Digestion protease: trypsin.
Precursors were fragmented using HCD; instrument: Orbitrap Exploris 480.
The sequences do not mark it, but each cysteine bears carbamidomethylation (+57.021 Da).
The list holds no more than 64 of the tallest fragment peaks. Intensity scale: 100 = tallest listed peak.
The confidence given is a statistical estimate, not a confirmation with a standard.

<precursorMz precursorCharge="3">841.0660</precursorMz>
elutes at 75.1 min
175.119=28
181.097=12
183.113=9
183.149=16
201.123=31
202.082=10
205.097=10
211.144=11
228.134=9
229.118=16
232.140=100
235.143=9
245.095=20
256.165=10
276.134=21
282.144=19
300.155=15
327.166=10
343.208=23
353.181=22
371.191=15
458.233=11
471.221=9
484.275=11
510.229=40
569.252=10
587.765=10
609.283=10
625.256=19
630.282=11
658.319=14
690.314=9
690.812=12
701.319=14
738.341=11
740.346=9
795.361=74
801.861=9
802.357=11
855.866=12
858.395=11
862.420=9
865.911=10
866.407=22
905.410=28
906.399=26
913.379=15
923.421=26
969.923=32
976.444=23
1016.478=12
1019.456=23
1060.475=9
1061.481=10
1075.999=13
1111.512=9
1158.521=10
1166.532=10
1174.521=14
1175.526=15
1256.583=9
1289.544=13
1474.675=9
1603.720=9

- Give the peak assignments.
  175.12 = y1, 343.21 = y3, 458.23 = y4, 630.28 = y6, 701.32 = y7, 905.41 = y9, 976.44 = y10, 855.87 = y17^2+, 913.38 = y18^2+, 969.92 = y19^2+, 1019.46 = y20^2+, 1076.00 = y21^2+, 1111.51 = y22^2+, 229.12 = b2, 300.16 = b3, 371.19 = b4, 484.28 = b5, 282.14 = b3-H2O, 353.18 = b4-H2O, 201.12 = a2, 202.08 = int GSG, 256.17 = int AAL, 276.13 = int AGF

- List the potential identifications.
  EVAALVIDNGSGMCKAGFAGDDAPR
Certainty: 99%